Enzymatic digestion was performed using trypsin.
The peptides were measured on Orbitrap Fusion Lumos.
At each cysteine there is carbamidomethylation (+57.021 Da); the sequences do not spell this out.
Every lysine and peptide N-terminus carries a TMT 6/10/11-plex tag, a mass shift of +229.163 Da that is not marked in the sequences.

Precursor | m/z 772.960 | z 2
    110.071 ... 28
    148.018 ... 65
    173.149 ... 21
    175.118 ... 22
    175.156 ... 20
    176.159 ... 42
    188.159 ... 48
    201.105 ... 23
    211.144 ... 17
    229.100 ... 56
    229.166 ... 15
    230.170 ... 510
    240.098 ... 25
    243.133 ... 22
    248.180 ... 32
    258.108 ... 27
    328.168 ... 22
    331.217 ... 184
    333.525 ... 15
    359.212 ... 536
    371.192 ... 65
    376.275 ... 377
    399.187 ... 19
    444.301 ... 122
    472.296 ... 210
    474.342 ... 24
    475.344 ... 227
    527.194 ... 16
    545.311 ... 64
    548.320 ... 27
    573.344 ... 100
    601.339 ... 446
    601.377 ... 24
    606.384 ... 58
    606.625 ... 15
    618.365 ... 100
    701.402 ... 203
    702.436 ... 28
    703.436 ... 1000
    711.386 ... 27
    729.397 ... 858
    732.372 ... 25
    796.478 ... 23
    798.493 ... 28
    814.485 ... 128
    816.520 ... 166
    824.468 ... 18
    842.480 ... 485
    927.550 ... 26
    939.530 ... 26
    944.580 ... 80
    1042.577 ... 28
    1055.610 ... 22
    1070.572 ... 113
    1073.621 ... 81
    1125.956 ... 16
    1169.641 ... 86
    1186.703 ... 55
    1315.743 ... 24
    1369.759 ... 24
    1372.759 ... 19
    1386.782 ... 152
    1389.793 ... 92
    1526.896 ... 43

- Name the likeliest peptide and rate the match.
  EIEQLPMVK
Certainty: 99%

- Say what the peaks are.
  201.105  int. PM-28
211.144  int. LP
229.100  int. PM
230.170  intact tag
240.098  int. EQ-18
243.133  int. IE
258.108  int. EQ
328.168  int. PMV
331.217  a1
359.212  b1
371.192  int. IEQ
376.275  y1
444.301  a2
472.296  b2
475.344  y2
573.344  a3
601.339  b3
606.384  y3
701.402  a4
703.436  y4
711.386  b4-18
729.397  b4
814.485  a5
816.520  y5
824.468  b5-18
842.480  b5
927.550  y6-17
939.530  b6
944.580  y6
1042.577  a7
1055.610  y7-18
1070.572  b7
1073.621  y7
1169.641  b8
1186.703  y8

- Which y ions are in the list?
  y1, y2, y3, y4, y5, y6, y7 and y8.

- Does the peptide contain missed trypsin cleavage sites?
  No.